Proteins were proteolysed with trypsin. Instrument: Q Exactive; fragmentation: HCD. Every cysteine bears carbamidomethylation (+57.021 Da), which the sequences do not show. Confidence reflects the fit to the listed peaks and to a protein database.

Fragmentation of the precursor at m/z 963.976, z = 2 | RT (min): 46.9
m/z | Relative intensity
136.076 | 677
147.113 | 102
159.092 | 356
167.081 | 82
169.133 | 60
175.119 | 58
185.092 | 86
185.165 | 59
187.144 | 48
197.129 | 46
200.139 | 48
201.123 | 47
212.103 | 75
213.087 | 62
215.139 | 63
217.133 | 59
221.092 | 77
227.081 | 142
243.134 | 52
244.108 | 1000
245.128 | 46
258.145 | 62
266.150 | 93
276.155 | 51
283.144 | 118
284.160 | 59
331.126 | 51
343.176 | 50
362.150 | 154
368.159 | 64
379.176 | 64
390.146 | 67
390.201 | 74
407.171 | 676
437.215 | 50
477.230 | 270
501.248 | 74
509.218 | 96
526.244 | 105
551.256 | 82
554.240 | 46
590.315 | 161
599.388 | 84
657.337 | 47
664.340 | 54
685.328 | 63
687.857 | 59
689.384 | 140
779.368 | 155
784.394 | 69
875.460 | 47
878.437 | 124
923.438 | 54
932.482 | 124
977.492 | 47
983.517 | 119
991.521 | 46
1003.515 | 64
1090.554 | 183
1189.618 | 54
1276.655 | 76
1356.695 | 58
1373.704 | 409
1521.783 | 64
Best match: WGYFPSVSAGWVISNEK (very high)
Modifications: none
Monoisotopic mass: 1925.9312 Da
Cleavages seen: 15 of 16
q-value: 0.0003
Observed mass: 1925.937 Da
Identified fragments: 136.08 Y immonium; 147.11 y1; 159.09 W immonium; 167.08 int(PS-H2O); 185.09 int(PS); 201.12 int(IS); 217.13 int(FP-CO); 221.09 int(GY); 244.11 b2; 245.13 int(FP); 258.15 y2-H2O; 266.15 int(PSV-H2O); 276.16 y2; 284.16 int(PSV); 331.13 int(SNE); 343.18 int(GWV); 368.16 int(GYF); 379.18 a3; 390.20 y3; 407.17 b3; 477.23 y4; 526.24 a4; 554.24 b4; 590.32 y5; 689.38 y6; 875.46 y7; 932.48 y8; 1003.52 y9; 1090.55 y10; 1189.62 y11; 1276.66 y12; 1373.70 y13